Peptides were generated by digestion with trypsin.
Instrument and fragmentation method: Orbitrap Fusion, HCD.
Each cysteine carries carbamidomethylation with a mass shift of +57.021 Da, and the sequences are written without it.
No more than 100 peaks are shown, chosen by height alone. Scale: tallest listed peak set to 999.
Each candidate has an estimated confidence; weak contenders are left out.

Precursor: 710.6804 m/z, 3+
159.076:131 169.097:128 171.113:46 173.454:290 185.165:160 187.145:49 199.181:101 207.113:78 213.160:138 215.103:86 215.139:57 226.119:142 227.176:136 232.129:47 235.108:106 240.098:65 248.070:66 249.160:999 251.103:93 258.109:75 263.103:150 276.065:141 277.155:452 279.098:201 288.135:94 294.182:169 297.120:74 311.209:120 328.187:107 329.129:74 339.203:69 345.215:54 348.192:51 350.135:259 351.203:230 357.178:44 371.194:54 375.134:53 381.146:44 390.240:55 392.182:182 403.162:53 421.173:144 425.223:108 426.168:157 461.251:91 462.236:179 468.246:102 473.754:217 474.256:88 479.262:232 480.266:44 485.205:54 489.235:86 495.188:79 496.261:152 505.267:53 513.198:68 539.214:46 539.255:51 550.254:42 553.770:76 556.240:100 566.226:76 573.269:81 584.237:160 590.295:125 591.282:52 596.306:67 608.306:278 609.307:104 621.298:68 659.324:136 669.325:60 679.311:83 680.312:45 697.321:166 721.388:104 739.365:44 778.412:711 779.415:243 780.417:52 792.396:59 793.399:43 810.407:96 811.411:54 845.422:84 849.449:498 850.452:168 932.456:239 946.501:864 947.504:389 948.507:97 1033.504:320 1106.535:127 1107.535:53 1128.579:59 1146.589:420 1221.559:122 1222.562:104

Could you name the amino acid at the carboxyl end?
Lysine, symbol K.

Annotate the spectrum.
y2 294.182
y3 351.203
y4 479.262
y5 608.306
y6 721.388
y7 778.412
y8 849.449
y9 946.501
y9²⁺ 473.754
y10 1106.535
y10²⁺ 553.770
y11 1221.559
b2 159.076
b4 421.173
b5 584.237
b6 697.321
b7 810.407
y2-NH3 277.155
y4-H2O 461.251
y4-NH3 462.236
y5-H2O 590.295
y5-NH3 591.282
b3-H2O 288.135
b4-H2O 403.162
b5-H2O 566.226
b6-H2O 679.311
b7-H2O 792.396
a5 556.240
a6 669.325
int PA 169.097
int GI 171.113
int LV-CO 185.165
int IL-CO 199.181
int SF-CO 207.113
int LV 213.160
int VD 215.103
int PAG 226.119
int IL 227.176
int SF 235.108
int EQ-H2O 240.098
int DC-CO 248.070
int DY-CO 251.103
int EQ 258.109
int FD 263.103
int DC 276.065
int DY 279.098
int LVD 328.187
int CPA 329.129
int PAGI 339.203
int SFD 350.135
int IEQ 371.194
int VDC 375.134
int YIL 390.240
int DYI 392.182
int FDY 426.168
int PAGIE 468.246
int DYIL 505.267
int SFDY 513.198
int FDYI 539.255
int PAGIEQ 596.306
y9²⁺ 13C 474.256
y4 13C 480.266
y5 13C 609.307
b6-H2O 13C 680.312
y7 13C 779.415
y7 13C2 780.417
b7-H2O 13C 793.399
b7 13C 811.411
y8 13C 850.452
y9 13C 947.504
y9 13C2 948.507
y10 13C 1107.535
y11 13C 1222.562

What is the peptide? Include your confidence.
ASFDYILVDCPAGIEQGFK
P(correct): 0.99
Other contenders: nothing close